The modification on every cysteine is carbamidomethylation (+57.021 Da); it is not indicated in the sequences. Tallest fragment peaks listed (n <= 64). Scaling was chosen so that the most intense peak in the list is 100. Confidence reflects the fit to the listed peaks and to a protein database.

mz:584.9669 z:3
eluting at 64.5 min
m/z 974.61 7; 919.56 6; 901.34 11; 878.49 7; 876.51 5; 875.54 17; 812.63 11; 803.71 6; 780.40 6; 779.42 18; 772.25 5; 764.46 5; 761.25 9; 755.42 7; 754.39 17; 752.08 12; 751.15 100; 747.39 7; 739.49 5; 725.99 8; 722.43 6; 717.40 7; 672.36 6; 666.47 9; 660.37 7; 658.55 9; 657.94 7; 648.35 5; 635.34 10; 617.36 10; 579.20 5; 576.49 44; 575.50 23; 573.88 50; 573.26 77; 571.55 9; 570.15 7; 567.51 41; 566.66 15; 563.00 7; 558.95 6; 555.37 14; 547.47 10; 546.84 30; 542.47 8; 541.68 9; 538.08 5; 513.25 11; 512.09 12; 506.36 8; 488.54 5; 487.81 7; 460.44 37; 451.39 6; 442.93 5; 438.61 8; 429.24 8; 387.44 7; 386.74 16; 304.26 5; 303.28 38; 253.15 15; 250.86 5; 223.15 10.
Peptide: DHGEGGIIVGASLEDKR
Match confidence: 99%
PTMs: none | Theoretical neutral mass: 1751.8802 Da | Share of listed intensity explained: 31% | Bond coverage: 9 of 16 | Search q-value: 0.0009 | Protein match: Orotate phosphoribosyltransferase 2 (URA10, P30402) | Stretches of unproven order: D1-H2, G5-I7, G10-A11, L13-D15, K16-R17
Annotated peaks:
253.15: b2
303.28: y2
487.81: y9(2+)
547.47: b12(2+) or y4
648.35: b7-H2O
657.94: y13(2+)
660.37: y5
666.47: b7
722.43: y14(2+)
725.99: b15(2+)
747.39: y6
751.15: y15(2+)
779.42: b8
780.40: b8 13C
875.54: y8
876.51: y8 13C
878.49: b9
974.61: y9

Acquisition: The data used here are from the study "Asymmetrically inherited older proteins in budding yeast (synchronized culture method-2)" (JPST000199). Sample from Saccharomyces cerevisiae. The study seeks yeast proteins whose older copies are preferentially retained by mother cells at division, which may contribute to replicative aging. Virgin G1 cells were grown through one synchronized cycle while newly synthesized proteins were labelled with stable-isotope amino acids; mother and daughter cells were then separated and their proteomes analysed in three datasets, each fractionated. Virgin G1 cells cell-surface biotinylated, one synchronized cycle with stable-isotope amino acid labelling of new proteins; mothers and daughters separated; proteins fractionated (24 fractions) and analysed by LC-MS/MS on LTQ Orbitrap. The sample: run type: fraction series; material: daughter cells; time: one synchronized cell cycle from virgin G1 cells; fraction: 5. The proteins had been digested by trypsin. Acquisition was done on LTQ Orbitrap. Fragment m/z values are accurate only to about 0.5.